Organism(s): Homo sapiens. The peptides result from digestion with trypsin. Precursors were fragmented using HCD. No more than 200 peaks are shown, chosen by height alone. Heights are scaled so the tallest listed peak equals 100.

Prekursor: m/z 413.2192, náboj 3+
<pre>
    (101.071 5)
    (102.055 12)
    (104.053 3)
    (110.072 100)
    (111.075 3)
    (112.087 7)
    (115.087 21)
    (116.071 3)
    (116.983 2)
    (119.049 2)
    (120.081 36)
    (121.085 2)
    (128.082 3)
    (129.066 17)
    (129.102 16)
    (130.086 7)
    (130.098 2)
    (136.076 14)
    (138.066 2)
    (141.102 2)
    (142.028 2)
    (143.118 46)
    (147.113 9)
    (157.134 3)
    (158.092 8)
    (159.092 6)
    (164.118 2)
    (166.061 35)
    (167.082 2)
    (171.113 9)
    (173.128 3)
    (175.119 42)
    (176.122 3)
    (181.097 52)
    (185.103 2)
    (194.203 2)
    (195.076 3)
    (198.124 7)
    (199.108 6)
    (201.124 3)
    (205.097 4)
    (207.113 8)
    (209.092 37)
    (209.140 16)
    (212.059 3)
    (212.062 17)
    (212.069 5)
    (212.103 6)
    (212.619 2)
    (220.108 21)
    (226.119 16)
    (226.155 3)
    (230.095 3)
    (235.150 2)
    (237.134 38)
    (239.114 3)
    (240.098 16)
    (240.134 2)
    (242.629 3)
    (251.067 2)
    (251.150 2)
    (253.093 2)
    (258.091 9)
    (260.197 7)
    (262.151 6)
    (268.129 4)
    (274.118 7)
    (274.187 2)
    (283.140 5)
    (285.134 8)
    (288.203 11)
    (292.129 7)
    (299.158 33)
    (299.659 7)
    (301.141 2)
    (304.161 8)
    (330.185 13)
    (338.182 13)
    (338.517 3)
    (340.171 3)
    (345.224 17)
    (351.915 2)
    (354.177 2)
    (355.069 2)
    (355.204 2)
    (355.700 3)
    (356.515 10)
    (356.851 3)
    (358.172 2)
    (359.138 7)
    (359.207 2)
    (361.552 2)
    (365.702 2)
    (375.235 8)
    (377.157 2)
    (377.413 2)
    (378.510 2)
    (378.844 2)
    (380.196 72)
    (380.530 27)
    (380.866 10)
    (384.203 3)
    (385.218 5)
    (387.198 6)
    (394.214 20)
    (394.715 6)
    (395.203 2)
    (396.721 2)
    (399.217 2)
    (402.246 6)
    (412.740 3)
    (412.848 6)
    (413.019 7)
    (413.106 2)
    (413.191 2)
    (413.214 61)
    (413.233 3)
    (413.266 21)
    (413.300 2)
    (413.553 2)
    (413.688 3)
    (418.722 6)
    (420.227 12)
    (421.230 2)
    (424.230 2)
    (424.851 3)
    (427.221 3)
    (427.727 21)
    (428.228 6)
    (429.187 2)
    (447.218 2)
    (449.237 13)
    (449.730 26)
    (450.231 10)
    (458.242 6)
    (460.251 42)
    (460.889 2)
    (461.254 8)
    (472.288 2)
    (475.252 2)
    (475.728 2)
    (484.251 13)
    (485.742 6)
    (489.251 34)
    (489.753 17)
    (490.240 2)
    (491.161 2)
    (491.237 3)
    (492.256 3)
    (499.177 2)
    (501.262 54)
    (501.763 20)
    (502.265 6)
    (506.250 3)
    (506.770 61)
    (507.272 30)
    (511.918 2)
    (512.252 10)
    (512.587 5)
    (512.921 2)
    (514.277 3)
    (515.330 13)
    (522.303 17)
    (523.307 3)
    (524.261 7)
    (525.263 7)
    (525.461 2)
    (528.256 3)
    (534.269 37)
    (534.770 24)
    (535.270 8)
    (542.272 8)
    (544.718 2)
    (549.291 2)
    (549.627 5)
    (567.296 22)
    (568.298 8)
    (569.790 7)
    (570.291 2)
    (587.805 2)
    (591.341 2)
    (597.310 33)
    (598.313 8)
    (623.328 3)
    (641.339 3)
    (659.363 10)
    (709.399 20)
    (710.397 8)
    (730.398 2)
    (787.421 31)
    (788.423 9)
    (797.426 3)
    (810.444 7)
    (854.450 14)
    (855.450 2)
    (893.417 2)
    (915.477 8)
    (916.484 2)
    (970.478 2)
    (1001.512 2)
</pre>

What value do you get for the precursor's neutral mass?
1236.636 Da, the result of (m/z minus 1.00728) times 3.

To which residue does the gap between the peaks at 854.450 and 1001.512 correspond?
Observed 147.062, residue mass 147.068, matched to phenylalanine (F).

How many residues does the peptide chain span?
Its length is 11 residues.

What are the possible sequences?
VHFGSIHDAVR (0.99)

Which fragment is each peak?
175.12 y1+ +R | 274.19 y2+ +V | 345.22 y3+ +A | 460.25 y4+ +D | 597.31 y5+ +H | 299.16 y5++ | 355.70 y6++ +I | 797.43 y7+ +S | 399.22 y7++ | 854.45 y8+ +G | 427.73 y8++ | 1001.51 y9+ +F | 501.26 y9++ | 569.79 y10++ +H | 380.20 y10+++ | 237.13 b2+ +VH | 384.20 b3+ +F | 528.26 b5+ +GS | 641.34 b6+ +I | 447.22 b8++ +HD | 158.09 y1-NH3+ | 418.72 y8-H2O++ | 492.26 y9-H2O++ | 623.33 b6-H2O+ | 209.14 a2+ | 274.12 int(FGS-H2O) | 292.13 int(FGS) | 338.18 int(SIH) | 395.20 int(GSIH) | 429.19 int(HFGS) | 110.07 immonium H | 112.09 immonium R-NH3 | 120.08 immonium F | 111.08 immonium H isotope | 121.09 immonium F isotope | 176.12 y1+ isotope | 299.66 y5++ isotope | 380.53 y10+++ isotope | 380.87 y10+++ 2nd isotope | 428.23 y8++ isotope | 461.25 y4+ isotope | 501.76 y9++ isotope | 502.27 y9++ 2nd isotope | 570.29 y10++ isotope | 598.31 y5+ isotope | 855.45 y8+ isotope